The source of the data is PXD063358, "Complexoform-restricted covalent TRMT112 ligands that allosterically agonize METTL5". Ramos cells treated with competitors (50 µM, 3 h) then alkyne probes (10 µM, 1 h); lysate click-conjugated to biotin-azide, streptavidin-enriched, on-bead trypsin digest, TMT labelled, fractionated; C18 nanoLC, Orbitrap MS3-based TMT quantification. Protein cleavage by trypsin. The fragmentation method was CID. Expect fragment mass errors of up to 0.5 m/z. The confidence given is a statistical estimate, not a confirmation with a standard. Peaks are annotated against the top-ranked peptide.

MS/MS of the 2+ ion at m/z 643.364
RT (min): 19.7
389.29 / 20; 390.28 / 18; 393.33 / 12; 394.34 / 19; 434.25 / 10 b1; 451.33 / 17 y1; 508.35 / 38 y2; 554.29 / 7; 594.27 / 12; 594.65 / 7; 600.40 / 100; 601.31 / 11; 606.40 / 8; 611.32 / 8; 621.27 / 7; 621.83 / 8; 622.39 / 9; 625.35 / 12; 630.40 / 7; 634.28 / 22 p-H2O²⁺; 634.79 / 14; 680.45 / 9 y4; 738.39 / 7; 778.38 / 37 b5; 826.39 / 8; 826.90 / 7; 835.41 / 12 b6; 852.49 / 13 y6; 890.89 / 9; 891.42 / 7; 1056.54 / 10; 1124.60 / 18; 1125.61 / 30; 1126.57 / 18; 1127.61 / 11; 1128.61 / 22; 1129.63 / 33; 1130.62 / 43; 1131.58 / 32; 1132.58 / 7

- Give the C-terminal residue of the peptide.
  Lysine, K.

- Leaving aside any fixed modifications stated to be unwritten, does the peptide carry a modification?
  Yes. The peptide carries the following: a TMTpro tag on the N-terminus and a TMTpro tag on K7.

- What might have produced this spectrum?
  * [+304.2071]-ETAGDGK[+304.2071] (90%)

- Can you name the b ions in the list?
  b1, b5 and b6.

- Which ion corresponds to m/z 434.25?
  The peak at m/z 434.25 belongs to b1, i.e. the first residue (E), charge 1+.

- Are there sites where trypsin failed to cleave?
  None present.

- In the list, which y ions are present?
  y1, y2, y4 and y6.